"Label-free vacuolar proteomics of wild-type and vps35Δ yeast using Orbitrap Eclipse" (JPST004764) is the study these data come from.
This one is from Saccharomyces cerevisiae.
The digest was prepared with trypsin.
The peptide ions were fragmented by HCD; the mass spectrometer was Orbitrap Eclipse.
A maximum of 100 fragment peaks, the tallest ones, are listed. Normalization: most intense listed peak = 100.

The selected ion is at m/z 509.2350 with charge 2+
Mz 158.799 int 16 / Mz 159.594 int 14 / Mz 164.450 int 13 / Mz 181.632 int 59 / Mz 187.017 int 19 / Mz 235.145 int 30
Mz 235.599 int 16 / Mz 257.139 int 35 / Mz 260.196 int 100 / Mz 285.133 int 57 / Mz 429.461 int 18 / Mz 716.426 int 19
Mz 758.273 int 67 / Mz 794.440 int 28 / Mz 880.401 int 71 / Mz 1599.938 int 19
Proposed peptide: HFQDDDLK
Assignment confidence: 90%
Runners-up: -
Formula: C44H64N12O16 | Mass error: -0.9 ppm | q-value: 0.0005 | Protein match: Phosphatidylinositol transfer protein PDR17 (PDR17, P53844) | Residues: 56-63 | Species: Saccharomyces cerevisiae | Order not shown by the fragments: Q3-D6, L7-K8
Peak identities: 257.139 [a2]; 260.196 [y2]; 285.133 [b2]; 758.273 [b6]; 880.401 [y7]